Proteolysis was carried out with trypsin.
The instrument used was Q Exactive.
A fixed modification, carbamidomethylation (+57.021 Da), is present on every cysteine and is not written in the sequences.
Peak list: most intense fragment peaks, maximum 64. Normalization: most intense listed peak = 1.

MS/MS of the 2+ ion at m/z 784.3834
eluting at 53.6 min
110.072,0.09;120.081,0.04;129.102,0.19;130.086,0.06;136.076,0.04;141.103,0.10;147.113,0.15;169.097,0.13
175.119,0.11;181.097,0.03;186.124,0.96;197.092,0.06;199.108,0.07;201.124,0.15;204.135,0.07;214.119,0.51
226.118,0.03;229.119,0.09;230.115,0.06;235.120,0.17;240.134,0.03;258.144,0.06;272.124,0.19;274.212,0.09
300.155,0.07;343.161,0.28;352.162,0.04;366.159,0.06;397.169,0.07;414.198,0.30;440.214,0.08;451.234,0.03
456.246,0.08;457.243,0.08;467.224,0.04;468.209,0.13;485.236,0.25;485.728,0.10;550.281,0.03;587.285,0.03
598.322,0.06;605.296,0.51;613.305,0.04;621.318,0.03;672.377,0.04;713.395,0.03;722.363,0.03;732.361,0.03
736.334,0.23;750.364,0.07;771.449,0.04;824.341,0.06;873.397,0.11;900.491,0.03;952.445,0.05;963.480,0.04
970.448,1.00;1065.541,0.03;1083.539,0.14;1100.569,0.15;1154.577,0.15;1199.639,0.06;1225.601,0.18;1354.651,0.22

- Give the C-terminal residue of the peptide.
  K, that is, lysine.

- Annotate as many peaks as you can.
  147.113 = y_1 +K | 605.296 = y_5 | 736.334 = y_6 +M | 873.397 = y_7 +H | 970.448 = y_8 +P | 485.728 = y_8²⁺ | 1083.539 = y_9 +L | 1154.577 = y_10 +A | 1225.601 = y_11 +A | 613.305 = y_11²⁺ | 1354.651 = y_12 +E | 214.119 = b_2 +NV | 343.161 = b_3 +E | 414.198 = b_4 +A | 485.236 = b_5 +A | 598.322 = b_6 +L | 963.480 = b_9 +PHM | 129.102 = y_1-H2O | 130.086 = y_1-NH3 | 258.144 = y_2-H2O | 587.285 = y_5-H2O | 952.445 = y_8-H2O | 197.092 = b_2-NH3 | 397.169 = b_4-NH3 | 467.224 = b_5-H2O | 468.209 = b_5-NH3 | 186.124 = a_2 | 457.243 = a_5 | 181.097 = internal PT-H2O | 199.108 = internal PT | 201.124 = internal VE-CO | 229.119 = internal VE | 235.120 = internal PH | 272.124 = internal EAA | 300.155 = internal VEA | 366.159 = internal PHM | 110.072 = immonium H

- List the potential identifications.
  {"NVEAALPHMPTMEK": "very high"}

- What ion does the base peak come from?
  It is y_8 at m/z 970.448: the last 8 residues (PHMPTMEK), charge 1+.